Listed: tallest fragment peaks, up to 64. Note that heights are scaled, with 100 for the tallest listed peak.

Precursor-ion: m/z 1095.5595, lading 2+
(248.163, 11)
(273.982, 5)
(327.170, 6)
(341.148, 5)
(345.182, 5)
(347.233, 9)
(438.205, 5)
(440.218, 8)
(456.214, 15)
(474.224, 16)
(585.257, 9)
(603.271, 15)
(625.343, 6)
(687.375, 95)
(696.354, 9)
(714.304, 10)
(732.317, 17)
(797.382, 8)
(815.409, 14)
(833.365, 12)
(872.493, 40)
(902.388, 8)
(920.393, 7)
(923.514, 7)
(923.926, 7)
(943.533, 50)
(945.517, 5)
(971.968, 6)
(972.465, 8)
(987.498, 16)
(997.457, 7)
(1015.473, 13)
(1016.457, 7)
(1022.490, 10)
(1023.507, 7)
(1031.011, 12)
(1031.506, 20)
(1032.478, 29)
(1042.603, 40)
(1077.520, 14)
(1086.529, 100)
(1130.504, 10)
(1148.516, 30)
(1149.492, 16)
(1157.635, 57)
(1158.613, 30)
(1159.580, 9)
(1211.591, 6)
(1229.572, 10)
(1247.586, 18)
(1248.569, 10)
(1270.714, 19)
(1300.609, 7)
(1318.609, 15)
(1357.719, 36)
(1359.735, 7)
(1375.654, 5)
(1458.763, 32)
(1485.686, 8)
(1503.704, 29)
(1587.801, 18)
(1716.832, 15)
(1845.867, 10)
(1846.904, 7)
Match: ESKEEETSIDVAGKPNEVTK [very high, 99%]
Molecular formula: C91H152N24O38 | Precursor error: +15.8 ppm | Explained intensity: 80% | Organism: Homo sapiens | Measured neutral mass: 2189.104 Da
Marked peaks: 248.163 [y2], 327.170 [b3-H2O], 341.148 [internal PNE], 345.182 [b3], 347.233 [y3], 440.218 [internal PNEV], 456.214 [b4-H2O], 474.224 [b4], 585.257 [b5-H2O], 603.271 [b5], 687.375 [y6], 714.304 [b6-H2O], 732.317 [b6], 833.365 [b7], 872.493 [y8], 902.388 [b8-H2O], 920.393 [b8], 943.533 [y9], 971.968 [b18^2+], 972.465 [b18^2+ isotope], 987.498 [y18^2+], 1015.473 [b9-H2O], 1016.457 [b9-NH3], 1022.490 [b19^2+], 1031.011 [y19^2+], 1031.506 [y19^2+ isotope], 1042.603 [y10], 1086.529 [p-H2O^2+], 1130.504 [b10-H2O], 1148.516 [b10], 1157.635 [y11], 1229.572 [b11-H2O], 1247.586 [b11], 1270.714 [y12], 1300.609 [b12-H2O], 1318.609 [b12], 1357.719 [y13], 1375.654 [b13], 1458.763 [y14], 1485.686 [b14-H2O], 1503.704 [b14], 1587.801 [y15], 1716.832 [y16]

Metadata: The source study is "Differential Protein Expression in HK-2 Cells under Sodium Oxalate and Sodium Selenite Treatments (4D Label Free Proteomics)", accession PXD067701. Sample from Homo sapiens. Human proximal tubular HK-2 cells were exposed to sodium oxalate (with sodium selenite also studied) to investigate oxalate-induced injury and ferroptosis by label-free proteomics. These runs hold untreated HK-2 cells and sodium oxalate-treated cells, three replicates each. The sample: strain: HK-2; material: cells; treatment: sodium oxalate. Digestion protease: trypsin. Fragmentation: HCD; instrument: Q Exactive.